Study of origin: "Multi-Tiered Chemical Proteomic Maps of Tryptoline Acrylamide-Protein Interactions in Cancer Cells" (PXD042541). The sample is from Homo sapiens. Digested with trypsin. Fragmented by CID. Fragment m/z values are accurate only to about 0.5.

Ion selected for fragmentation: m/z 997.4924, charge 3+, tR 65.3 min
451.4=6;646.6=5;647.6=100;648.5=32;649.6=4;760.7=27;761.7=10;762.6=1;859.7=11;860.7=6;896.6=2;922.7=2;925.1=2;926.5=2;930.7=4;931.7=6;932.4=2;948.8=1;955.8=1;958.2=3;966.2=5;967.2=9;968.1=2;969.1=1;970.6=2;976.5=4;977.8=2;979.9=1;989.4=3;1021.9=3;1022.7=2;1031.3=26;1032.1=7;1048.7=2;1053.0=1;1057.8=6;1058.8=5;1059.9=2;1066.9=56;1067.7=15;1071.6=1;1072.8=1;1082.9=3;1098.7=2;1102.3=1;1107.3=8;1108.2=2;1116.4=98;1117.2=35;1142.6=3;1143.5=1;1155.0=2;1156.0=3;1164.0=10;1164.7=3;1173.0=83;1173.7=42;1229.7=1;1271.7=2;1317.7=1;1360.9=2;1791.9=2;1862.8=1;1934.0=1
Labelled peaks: y1 +K[+304.2071] at 451.4, y3 +PV at 647.6, y4 +L at 760.7, y5 +V at 859.7, y6 +A at 930.7, b14 at 1142.6, b23²⁺ at 931.7, b24²⁺ +A at 967.2, b26²⁺ +GA at 1031.3, b27²⁺ +A at 1066.9, b28²⁺ +V at 1116.4, b29²⁺ +L at 1173.0, b23-H2O²⁺ at 922.7, b24-H2O²⁺ at 958.2, b26-H2O²⁺ at 1021.9, b28-H2O²⁺ at 1107.3, y3 13C at 648.5, y4 13C at 761.7, y5 13C at 860.7, b14 13C at 1143.5
Peptide matches:
* SGGGSC[+57.0215]GGGGSYSASSSSSAAAAAGAAVLPVK[+304.2071] (confidence 0.90)
Modifications: carbamidomethylation on C6 and a TMTpro tag on K32 | Mass error: +6.1 ppm | Backbone bonds with an ion: 8 of 31 | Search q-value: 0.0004 | Measured neutral mass: 2989.455 Da | Order taken from the database: S1-A14, S15-A23, G25-A26, P30-V31